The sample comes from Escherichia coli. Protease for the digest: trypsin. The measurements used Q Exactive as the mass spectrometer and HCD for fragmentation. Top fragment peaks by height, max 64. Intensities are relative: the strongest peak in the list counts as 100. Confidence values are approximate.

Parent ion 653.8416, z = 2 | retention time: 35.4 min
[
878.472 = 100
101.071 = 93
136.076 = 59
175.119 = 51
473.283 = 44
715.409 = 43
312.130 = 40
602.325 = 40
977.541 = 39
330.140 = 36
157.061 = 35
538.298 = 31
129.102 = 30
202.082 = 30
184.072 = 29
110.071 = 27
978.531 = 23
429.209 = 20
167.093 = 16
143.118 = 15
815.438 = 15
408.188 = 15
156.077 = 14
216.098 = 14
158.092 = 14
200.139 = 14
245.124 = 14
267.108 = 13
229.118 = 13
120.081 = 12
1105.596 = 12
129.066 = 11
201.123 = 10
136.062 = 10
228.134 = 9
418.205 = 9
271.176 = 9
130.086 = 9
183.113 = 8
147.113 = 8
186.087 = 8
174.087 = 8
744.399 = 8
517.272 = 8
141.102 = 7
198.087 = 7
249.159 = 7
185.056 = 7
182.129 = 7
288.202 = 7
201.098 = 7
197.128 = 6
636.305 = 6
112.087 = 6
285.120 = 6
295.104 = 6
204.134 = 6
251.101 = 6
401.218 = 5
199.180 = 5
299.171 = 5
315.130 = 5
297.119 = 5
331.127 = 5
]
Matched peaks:
| m/z | ion |
|---|---|
| 101.07 | imm Q |
| 112.09 | imm R-NH3 |
| 136.08 | imm Y |
| 158.09 | y1-NH3 |
| 174.09 | a2 |
| 175.12 | y1 |
| 184.07 | b2-H2O |
| 186.09 | internal GQ |
| 198.09 | internal SQ-H2O |
| 200.14 | internal QV-CO |
| 202.08 | b2 |
| 216.10 | internal SQ |
| 228.13 | internal QV |
| 271.18 | y2-NH3 |
| 288.20 | y2 |
| 297.12 | internal EGQ-H2O |
| 299.17 | internal GQL |
| 312.13 | b3-H2O |
| 315.13 | internal EGQ |
| 330.14 | b3 |
| 429.21 | b4 |
| 473.28 | y4 |
| 602.33 | y5 |
| 715.41 | y6 |
| 878.47 | y7 |
| 977.54 | y8 |
| 1105.60 | y9 |
Proposed peptide: [+57.0215]-GSQVYIEGQLR, 75%; or other, 25%
Neutral mass: 1305.669 Da